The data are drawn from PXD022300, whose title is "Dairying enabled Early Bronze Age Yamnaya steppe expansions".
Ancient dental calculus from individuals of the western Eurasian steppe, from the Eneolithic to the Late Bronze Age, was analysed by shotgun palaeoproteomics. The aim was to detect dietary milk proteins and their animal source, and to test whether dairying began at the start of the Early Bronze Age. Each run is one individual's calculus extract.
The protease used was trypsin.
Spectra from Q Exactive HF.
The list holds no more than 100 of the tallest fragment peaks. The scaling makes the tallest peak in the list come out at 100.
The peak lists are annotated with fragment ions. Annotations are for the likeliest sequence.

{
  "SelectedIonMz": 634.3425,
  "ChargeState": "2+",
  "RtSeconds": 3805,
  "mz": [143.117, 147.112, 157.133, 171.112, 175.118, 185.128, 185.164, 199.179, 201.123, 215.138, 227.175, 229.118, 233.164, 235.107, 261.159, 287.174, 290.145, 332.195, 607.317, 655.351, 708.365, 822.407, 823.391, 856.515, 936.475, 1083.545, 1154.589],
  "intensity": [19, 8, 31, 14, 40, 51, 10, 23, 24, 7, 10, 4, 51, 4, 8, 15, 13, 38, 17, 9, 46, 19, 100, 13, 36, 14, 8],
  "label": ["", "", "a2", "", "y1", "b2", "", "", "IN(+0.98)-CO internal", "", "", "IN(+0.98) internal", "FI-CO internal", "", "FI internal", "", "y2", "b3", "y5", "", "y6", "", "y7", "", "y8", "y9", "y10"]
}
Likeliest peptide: LAFIN(+0.98)TGFLDR
Estimated confidence: 0.50
Other possibilities: IAFIN(+0.98)TGFLDR, probability 0.50